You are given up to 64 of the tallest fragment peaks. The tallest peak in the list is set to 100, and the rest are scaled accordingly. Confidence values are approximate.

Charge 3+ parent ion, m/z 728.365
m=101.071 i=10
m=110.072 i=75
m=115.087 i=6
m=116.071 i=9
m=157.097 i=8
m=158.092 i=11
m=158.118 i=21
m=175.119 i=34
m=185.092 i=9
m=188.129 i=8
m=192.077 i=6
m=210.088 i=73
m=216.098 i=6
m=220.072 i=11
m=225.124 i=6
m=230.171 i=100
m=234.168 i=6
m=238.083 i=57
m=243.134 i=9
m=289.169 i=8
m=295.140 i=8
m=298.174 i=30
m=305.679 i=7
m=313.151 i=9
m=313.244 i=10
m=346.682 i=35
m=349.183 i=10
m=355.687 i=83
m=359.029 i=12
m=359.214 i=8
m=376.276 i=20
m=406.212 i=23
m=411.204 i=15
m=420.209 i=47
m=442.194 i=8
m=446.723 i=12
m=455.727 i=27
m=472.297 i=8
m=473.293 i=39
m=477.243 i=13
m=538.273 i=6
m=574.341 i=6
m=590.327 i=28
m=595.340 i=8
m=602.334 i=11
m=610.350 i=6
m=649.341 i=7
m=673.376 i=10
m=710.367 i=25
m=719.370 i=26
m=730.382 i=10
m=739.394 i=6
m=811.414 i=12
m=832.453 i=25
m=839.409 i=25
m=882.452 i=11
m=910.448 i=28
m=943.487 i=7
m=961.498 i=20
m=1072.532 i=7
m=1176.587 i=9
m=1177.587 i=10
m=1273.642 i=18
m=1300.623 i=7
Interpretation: (tmt)-HK(succ)DEAPSQELELQSSR - strong, 90%
Modifications: a TMT 6/10/11-plex tag on the N-terminus and succinylation on K2
Molecular formula: C88[13C]4H148N25[15N]O35
Share of listed intensity explained: 68%
Cleavages seen: 12 of 15
Species: Mus musculus
Order not fixed by the main ion series: H1-K2, S7-Q8
Explained peaks:
m=101.071 i=10 (Q immonium)
m=110.072 i=75 (H immonium)
m=115.087 i=6 (?)
m=116.071 i=9 (?)
m=157.097 i=8 (int. PS-CO)
m=158.092 i=11 (y1-NH3)
m=158.118 i=21 (?)
m=175.119 i=34 (y1)
m=185.092 i=9 (int. PS)
m=188.129 i=8 (?)
m=192.077 i=6 (?)
m=210.088 i=73 (?)
m=216.098 i=6 (int. SQ)
m=220.072 i=11 (?)
m=225.124 i=6 (int. EL-H2O)
m=230.171 i=100 (intact tag)
m=234.168 i=6 (?)
m=238.083 i=57 (?)
m=243.134 i=9 (int. EL)
m=289.169 i=8 (b2-H2O++)
m=295.140 i=8 (int. PSQ-H2O)
m=298.174 i=30 (b2++)
m=305.679 i=7 (?)
m=313.151 i=9 (int. PSQ)
m=313.244 i=10 (?)
m=346.682 i=35 (b3-H2O++)
m=349.183 i=10 (y3)
m=355.687 i=83 (b3++)
m=359.029 i=12 (?)
m=359.214 i=8 (?)
m=376.276 i=20 (?)
m=406.212 i=23 (?)
m=411.204 i=15 (b4-H2O++)
m=420.209 i=47 (b4++)
m=442.194 i=8 (int. PSQE)
m=446.723 i=12 (b5-H2O++)
m=455.727 i=27 (b5++)
m=472.297 i=8 (?)
m=473.293 i=39 (?)
m=477.243 i=13 (y4)
m=538.273 i=6 (?)
m=574.341 i=6 (?)
m=590.327 i=28 (y5)
m=595.340 i=8 (b2)
m=602.334 i=11 (?)
m=610.350 i=6 (?)
m=649.341 i=7 (?)
m=673.376 i=10 (?)
m=710.367 i=25 (b3)
m=719.370 i=26 (y6)
m=730.382 i=10 (?)
m=739.394 i=6 (?)
m=811.414 i=12 (a4)
m=832.453 i=25 (y7)
m=839.409 i=25 (b4)
m=882.452 i=11 (a5)
m=910.448 i=28 (b5)
m=943.487 i=7 (y8-H2O)
m=961.498 i=20 (y8)
m=1072.532 i=7 (y9-NH3)
m=1176.587 i=9 (y10)
m=1177.587 i=10 (y10 isotope)
m=1273.642 i=18 (y11)
m=1300.623 i=7 (?)

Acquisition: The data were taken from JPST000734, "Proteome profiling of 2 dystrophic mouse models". Sampled organism(s): Mus musculus. Sample details: strain: C57BL/6 background; material: tibialis anterior muscle; health: mixed: healthy and Duchenne muscular dystrophy models; time: 16 weeks of age; multiplexed genotypes: wild type, mdx, mdx52 (3 mice each); fraction: IEF fraction 29. The enzyme used for digestion was trypsin. Instrument used: Q Exactive. Fragmentation used: HCD.